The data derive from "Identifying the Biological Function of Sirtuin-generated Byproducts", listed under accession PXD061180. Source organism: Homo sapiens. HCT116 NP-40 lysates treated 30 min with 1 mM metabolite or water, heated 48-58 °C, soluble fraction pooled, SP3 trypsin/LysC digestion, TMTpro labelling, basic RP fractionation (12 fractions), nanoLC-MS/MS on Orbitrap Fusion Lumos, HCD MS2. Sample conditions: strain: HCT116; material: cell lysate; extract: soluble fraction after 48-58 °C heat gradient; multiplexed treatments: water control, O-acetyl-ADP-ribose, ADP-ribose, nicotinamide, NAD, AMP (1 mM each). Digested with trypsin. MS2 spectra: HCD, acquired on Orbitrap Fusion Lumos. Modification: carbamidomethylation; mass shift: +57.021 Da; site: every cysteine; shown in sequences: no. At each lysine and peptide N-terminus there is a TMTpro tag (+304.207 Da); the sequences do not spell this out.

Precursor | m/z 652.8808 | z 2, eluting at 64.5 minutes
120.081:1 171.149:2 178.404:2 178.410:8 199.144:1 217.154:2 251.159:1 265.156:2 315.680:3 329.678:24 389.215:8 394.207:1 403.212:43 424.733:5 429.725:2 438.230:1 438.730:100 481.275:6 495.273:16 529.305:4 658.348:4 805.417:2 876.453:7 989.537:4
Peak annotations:
217.154  y2
529.305  b2
658.348  b3
805.417  b4
403.212  b4^2+
876.453  b5
438.730  b5^2+
989.537  b6
495.273  b6^2+
199.144  y2-H2O
394.207  b4-H2O^2+
429.725  b5-H2O^2+
120.081  F immonium
Proposed peptide: SHEFALVVV [very strong]
Error: +0.7 ppm
Intensity explained: 75%
From protein: BRISC and BRCA1-A complex member 1 (BABAM1, Q9NWV8)
Observed mass: 1303.747 Da
Residues the ladder does not order: S1-H2